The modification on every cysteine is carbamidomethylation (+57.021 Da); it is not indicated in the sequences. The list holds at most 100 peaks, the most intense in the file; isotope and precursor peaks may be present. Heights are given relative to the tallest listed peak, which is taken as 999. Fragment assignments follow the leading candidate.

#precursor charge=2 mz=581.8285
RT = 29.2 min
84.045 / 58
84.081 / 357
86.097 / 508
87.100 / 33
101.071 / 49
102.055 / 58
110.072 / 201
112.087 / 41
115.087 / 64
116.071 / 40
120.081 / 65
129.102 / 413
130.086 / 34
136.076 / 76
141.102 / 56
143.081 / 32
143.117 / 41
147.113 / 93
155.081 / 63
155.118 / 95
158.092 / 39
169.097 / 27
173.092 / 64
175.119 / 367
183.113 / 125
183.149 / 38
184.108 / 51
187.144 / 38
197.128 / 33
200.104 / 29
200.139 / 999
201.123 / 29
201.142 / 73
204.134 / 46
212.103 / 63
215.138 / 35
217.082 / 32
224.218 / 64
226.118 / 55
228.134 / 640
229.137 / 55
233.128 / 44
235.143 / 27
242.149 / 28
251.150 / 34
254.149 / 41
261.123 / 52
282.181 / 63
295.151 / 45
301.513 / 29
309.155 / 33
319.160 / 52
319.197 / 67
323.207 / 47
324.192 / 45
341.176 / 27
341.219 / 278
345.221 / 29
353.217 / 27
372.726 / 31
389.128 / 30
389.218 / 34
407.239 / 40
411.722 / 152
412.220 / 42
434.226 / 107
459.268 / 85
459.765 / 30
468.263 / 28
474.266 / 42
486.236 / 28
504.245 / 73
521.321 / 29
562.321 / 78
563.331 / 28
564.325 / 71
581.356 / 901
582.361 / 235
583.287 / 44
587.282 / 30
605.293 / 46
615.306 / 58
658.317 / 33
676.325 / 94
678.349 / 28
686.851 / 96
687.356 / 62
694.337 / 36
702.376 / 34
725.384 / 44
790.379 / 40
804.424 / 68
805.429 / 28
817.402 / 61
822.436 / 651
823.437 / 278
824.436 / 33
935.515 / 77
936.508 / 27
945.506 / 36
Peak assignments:
147.11  y1+
319.20  y3+
434.23  y4+
562.32  y5+
725.38  y6+
822.44  y7+
411.72  y7++
935.52  y8+
468.26  y8++
228.13  b2+
341.22  b3+
945.51  b8+
129.10  y1-H2O+
130.09  y1-NH3+
201.12  y2-NH3+
804.42  y7-H2O+
323.21  b3-H2O+
324.19  b3-NH3+
200.14  a2+
155.08  internal TA-H2O
173.09  internal TA
217.08  internal DT
233.13  internal PY-CO
261.12  internal PY
389.22  internal PYK
504.25  internal PYKD
605.29  internal PYKDT
84.08  imm K-NH3
86.10  imm L/I
136.08  imm Y
87.10  imm L/I isotope
201.14  a2+ isotope
229.14  b2+ isotope
412.22  y7++ isotope
805.43  y7-H2O+ isotope
823.44  y7+ isotope
824.44  y7+ 2nd isotope
Rank 1: NLIPYKDTAK 0.99
Calculated mass: 1161.6394 Da; Cleavages seen: 8 of 9; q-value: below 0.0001; Neutral mass: 1161.642 Da; Order not shown by the fragments: N1-L2

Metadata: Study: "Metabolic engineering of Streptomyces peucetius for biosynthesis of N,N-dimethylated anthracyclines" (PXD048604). The sample was obtained from Streptomyces peucetius subsp. caesius. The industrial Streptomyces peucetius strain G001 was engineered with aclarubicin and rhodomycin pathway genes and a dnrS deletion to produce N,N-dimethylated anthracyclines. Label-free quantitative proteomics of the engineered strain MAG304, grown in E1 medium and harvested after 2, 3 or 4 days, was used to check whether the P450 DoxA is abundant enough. The proteins had been digested by trypsin. How were the spectra acquired? On Q Exactive HF, using HCD.